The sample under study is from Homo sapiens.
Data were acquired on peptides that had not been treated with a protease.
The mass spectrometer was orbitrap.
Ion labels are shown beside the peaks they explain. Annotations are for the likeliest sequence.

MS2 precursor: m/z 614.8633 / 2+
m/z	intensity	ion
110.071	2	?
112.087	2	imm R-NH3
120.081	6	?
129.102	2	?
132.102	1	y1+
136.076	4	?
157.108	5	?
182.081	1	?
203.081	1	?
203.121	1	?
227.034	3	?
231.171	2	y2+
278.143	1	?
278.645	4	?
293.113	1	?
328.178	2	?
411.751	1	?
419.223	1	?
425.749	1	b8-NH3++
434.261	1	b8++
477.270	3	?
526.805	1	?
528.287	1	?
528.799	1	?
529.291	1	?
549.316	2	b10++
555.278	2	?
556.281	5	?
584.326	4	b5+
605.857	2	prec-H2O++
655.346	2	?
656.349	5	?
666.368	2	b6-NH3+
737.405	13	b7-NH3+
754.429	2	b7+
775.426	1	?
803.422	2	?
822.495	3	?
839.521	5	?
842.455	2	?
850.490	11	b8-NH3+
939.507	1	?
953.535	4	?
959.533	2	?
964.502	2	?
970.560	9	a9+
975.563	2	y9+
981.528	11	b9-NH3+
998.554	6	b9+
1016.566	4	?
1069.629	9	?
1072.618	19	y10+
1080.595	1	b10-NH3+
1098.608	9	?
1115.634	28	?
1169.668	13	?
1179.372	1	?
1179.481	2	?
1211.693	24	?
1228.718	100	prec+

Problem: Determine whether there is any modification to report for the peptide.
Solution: Nope.

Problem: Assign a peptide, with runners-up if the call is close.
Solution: RPSSRVALMVL
ID confidence: 0.99
Alternatives: none

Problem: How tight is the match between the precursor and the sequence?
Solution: The deviation from the calculated m/z of 614.8634 is -0.1 ppm.

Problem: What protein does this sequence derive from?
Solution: Histone-lysine N-methyltransferase EHMT2 (EHMT2, Q96KQ7), residues 470 to 480.